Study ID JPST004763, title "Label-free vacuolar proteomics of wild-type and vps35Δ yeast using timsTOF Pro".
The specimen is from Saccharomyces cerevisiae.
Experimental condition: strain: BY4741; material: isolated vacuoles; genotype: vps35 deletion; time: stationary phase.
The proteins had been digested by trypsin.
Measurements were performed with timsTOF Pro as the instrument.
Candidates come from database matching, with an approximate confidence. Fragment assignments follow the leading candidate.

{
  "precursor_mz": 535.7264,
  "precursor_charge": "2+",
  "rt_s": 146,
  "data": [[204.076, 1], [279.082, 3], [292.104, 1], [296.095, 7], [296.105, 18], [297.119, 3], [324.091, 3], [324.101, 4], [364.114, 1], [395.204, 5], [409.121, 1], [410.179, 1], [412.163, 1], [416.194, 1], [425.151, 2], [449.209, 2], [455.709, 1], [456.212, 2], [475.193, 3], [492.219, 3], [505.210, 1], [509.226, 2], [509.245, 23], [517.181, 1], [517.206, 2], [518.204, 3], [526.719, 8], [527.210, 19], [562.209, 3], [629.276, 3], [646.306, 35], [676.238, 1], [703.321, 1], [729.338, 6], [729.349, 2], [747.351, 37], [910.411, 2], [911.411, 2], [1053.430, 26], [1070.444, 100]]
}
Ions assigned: 1070.444 is p, 747.351 is y6, 646.306 is y5, 509.245 is y4, 527.210 is p-NH3++, 296.105 is a2, 526.719 is p-H2O++, 729.338 is y6-H2O, 395.204 is y3, 324.101 is b2, 629.276 is y5-NH3, 492.219 is y4-NH3, 562.209 is b4, 910.411 is y7, 425.151 is b3, 456.212 is y7++ isotope, 455.709 is y7++, 676.238 is b5, 410.179 is internal THNG
Rank 1: C[Carbamidomethyl]YTHNGYR [99%]
Calculated mass: 1069.4400 Da
Cleavages seen: 5 of 7
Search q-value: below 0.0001
Stretches of unproven order: G6-R8